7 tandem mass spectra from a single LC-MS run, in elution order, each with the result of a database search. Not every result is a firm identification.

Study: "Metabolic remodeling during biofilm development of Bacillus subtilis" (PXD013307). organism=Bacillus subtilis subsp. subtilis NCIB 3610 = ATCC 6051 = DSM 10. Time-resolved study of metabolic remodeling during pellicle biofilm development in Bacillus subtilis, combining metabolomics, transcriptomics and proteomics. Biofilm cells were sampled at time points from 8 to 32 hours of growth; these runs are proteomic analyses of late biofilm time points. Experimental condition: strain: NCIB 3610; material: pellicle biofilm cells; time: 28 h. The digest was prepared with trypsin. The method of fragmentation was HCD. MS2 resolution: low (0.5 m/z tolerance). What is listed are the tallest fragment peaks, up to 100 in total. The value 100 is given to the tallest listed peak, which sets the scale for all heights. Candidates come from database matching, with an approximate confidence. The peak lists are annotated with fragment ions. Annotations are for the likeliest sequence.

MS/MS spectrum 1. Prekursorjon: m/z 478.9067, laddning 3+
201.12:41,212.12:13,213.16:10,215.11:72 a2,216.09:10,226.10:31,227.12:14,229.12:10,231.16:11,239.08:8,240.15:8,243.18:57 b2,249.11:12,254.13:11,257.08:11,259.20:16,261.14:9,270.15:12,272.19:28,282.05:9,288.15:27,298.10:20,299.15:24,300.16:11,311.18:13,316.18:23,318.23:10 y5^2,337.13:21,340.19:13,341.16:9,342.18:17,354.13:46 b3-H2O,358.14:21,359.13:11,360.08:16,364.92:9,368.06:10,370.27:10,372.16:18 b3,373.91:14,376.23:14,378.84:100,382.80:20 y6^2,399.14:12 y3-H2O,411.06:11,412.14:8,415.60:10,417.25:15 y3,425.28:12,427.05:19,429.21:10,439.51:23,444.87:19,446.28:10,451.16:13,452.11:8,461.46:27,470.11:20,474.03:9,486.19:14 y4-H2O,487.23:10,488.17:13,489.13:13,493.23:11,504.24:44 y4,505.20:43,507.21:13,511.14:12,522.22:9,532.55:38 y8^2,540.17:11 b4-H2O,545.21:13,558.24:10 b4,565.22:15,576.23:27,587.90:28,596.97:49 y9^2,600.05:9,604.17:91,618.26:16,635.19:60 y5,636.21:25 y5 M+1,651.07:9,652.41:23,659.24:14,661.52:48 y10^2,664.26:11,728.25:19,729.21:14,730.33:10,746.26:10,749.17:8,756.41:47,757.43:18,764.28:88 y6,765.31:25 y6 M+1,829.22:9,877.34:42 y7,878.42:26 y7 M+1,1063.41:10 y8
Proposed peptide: LEEWIEMSNRK (0.99)
Molecular formula: C62H99N17O20S | Backbone bonds with an ion: 8 of 10 | Order not fixed by the main ion series: N9-K11

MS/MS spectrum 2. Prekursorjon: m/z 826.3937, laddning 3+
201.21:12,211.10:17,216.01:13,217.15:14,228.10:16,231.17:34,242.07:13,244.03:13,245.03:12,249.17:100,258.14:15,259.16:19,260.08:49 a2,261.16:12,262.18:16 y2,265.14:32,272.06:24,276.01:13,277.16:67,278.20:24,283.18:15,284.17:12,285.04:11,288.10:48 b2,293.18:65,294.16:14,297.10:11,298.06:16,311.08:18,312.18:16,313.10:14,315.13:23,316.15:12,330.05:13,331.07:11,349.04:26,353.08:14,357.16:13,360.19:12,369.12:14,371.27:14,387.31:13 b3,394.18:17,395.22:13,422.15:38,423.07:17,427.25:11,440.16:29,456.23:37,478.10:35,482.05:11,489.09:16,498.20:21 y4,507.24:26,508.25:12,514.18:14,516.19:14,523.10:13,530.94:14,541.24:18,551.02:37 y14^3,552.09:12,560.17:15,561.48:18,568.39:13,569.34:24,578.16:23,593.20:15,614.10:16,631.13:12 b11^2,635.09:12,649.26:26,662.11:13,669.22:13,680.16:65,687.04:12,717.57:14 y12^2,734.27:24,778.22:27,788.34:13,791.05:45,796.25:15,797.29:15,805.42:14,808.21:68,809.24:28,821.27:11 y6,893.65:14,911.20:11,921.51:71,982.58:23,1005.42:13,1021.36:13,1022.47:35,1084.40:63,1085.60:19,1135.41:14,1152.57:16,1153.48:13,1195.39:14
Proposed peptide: TWVQSILTDESSGHDWHHVSR (0.90)
Molecular formula: C108H157N33O35 | Backbone bonds with an ion: 8 of 20 | Order not fixed by the main ion series: T1-W2, Q4-L7, T8-D9, E10-S11, S12-D15, W16-H17, H18-V19, S20-R21

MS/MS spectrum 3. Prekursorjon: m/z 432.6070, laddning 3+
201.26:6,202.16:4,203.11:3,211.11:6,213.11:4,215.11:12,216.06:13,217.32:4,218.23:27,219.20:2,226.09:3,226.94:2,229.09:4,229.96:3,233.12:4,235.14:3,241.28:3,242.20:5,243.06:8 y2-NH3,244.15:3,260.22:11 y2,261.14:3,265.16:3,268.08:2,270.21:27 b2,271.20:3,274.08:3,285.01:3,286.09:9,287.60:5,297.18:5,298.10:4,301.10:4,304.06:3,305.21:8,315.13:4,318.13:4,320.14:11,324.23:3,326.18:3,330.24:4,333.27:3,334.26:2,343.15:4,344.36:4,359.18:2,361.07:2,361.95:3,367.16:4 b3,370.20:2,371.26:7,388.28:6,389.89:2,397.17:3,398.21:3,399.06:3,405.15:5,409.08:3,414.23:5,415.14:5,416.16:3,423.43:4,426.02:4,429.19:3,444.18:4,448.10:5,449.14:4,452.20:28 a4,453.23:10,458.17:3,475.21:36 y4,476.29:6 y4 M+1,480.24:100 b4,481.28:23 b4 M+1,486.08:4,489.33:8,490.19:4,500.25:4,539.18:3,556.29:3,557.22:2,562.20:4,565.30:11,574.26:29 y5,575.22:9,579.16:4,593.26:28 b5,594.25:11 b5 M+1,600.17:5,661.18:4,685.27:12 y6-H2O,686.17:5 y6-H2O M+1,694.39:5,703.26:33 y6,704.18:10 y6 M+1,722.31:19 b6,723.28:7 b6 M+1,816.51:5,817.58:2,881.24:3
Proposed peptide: RLPLLEVSQLK (0.99)
Molecular formula: C59H106N16O16 | Backbone bonds with an ion: 7 of 10 | Order not fixed by the main ion series: R1-L2, S8-Q9, L10-K11

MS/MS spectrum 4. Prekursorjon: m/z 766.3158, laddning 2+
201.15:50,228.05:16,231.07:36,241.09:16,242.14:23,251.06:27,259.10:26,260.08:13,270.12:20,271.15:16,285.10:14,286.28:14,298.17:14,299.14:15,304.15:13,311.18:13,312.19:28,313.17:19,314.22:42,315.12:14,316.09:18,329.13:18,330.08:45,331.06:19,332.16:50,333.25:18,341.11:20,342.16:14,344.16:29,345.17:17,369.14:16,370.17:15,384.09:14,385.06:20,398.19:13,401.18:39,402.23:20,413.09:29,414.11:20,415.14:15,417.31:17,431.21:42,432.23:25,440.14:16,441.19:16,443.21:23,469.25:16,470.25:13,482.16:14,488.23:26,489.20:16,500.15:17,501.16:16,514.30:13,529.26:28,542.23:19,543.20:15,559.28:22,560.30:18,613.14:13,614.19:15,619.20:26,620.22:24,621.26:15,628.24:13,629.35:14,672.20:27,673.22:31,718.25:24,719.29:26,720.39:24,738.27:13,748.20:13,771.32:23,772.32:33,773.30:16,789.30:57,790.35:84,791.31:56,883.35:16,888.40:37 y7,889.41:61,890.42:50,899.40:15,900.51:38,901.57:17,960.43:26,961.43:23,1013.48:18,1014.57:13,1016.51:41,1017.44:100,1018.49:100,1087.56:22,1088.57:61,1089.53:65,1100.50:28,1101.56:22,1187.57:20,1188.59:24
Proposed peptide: M[+15.9949]FDYAFDNFSMK (0.70) / MFDYAFDNFSM[+15.9949]K (0.20)

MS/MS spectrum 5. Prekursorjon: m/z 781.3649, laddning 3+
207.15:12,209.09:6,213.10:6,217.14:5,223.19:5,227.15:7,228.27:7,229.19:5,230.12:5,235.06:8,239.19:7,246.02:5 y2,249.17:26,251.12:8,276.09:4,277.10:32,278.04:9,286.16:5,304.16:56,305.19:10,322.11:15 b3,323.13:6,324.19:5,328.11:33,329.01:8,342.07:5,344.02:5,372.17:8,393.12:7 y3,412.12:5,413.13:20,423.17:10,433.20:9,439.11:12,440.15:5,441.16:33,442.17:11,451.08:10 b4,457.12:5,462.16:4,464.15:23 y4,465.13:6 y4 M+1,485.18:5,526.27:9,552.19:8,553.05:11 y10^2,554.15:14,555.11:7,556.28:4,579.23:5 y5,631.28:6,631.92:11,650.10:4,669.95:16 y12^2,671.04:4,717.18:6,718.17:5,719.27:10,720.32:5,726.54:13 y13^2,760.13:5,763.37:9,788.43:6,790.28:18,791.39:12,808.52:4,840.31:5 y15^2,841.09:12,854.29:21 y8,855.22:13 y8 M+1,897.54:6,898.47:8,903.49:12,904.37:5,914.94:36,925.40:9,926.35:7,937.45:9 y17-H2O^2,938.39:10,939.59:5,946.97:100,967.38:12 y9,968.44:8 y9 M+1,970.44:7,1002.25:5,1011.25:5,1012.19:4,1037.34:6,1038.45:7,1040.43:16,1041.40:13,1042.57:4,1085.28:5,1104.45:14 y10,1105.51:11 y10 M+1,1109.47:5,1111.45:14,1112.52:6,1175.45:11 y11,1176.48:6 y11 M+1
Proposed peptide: SSFEPDDLIYAHIAGM[+15.9949]DAFAR (0.99)
Molecular formula: C104H152N26O34S | Backbone bonds with an ion: 13 of 20 | Order not fixed by the main ion series: S1-F3, P5-D6, D7-L8, A14-M16, A20-R21

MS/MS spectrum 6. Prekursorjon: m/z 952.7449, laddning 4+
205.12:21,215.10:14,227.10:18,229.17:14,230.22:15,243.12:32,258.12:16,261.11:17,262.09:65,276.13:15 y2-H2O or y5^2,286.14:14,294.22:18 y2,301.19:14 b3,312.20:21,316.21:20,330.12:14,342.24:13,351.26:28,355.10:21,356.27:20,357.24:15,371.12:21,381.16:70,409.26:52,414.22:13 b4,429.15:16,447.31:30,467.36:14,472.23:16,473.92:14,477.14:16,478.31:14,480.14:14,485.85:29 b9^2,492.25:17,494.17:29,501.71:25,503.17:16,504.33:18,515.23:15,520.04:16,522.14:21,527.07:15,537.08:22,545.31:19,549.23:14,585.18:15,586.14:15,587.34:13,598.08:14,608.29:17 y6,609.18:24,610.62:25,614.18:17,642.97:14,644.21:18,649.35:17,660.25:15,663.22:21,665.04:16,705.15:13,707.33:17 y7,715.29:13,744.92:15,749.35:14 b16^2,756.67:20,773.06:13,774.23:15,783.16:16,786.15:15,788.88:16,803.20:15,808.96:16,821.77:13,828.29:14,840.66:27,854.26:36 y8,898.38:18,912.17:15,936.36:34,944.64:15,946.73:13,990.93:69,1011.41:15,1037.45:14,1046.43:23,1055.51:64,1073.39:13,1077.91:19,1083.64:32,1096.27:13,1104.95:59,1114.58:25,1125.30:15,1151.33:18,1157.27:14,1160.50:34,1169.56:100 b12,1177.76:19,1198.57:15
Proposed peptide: DGKLPVVNFAAGGVATPADAALMM[+15.9949]QLGADGVFVGSGIFK (0.50) / DGKLPVVNFAAGGVATPADAALM[+15.9949]MQLGADGVFVGSGIFK (0.40)

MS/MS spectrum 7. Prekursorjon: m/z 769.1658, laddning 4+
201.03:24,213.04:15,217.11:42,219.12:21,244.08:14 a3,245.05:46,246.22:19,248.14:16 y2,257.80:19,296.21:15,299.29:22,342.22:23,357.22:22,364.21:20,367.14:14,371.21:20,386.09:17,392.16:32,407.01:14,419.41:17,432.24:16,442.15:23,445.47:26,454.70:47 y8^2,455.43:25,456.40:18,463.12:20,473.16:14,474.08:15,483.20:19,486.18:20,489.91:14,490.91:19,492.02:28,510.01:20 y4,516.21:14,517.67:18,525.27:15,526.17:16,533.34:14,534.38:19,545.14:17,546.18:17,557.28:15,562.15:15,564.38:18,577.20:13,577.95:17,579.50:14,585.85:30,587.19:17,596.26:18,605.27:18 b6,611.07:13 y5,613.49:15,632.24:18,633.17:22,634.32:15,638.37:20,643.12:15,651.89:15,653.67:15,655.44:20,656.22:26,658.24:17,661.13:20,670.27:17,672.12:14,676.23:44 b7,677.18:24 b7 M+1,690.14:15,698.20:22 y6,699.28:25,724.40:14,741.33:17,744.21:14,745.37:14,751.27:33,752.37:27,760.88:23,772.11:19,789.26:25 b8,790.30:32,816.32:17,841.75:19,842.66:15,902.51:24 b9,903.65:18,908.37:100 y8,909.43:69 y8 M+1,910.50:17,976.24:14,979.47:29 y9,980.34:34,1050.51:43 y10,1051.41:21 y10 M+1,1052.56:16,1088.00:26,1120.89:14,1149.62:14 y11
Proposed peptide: IGTYGLAILANAFDIPFFVAAPLSTFDTK (0.99)
Molecular formula: C148H221N31O40 | Backbone bonds with an ion: 12 of 28 | Order not fixed by the main ion series: I1-L6, A10-F18, P22-L23, F26-D27, T28-K29